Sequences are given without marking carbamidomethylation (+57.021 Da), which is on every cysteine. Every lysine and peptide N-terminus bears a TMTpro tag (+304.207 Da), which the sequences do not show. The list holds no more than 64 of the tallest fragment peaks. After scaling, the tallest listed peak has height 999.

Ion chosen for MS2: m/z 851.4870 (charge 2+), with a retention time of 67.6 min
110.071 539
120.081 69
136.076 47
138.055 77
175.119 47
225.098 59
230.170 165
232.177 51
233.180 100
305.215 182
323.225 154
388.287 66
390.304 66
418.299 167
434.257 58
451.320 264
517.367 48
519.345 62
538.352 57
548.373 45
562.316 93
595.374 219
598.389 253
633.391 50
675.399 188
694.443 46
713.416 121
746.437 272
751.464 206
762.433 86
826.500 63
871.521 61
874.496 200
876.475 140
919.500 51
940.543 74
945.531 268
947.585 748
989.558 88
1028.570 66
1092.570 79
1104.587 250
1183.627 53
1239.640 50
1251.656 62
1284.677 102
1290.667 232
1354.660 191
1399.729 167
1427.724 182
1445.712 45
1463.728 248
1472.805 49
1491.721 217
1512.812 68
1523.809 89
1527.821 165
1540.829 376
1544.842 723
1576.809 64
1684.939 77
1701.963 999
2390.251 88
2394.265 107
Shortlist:
* LTNENLDFK	confident, 99%
Error: +0.0 ppm; Explained intensity: 31%; Bonds covered: 8 of 8; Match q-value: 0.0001; Measured neutral mass: 1700.959 Da; Residues whose order the peaks leave open: none
Assigned peaks: prec 1701.963, y1 451.320, y2 598.389, b7 1104.587, tag ion 305.215, b1 418.299, b5 876.475, y3 713.416, y8 1284.677, b6 989.558, b4 762.433, y5 940.543, Imm-F 120.081, a1 390.304, y4 826.500, b8 1251.656, b2 519.345, y7 1183.627, b3 633.391
Looks chimeric with: EQLAQAM[Oxidation]FDHIPVGVGSK (3+), giving y2 538.352, b2 562.316, y3 595.374, b3 675.399, y4 694.443, b4 746.437, y5 751.464, b5 874.496, b6 945.531, y7 947.585, b7 1092.570, b8 1239.640, b9 1354.660, b10 1491.721

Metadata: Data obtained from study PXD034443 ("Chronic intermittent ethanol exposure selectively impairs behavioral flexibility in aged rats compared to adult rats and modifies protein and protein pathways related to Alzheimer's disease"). organism=Rattus norvegicus. Sample details: material: hippocampus; time: aged (70 weeks old at start); tmt mix: ethanol gavage and water gavage rats; fraction: 3. The proteins were cleaved with trypsin. For these measurements the instrument was Q Exactive HF.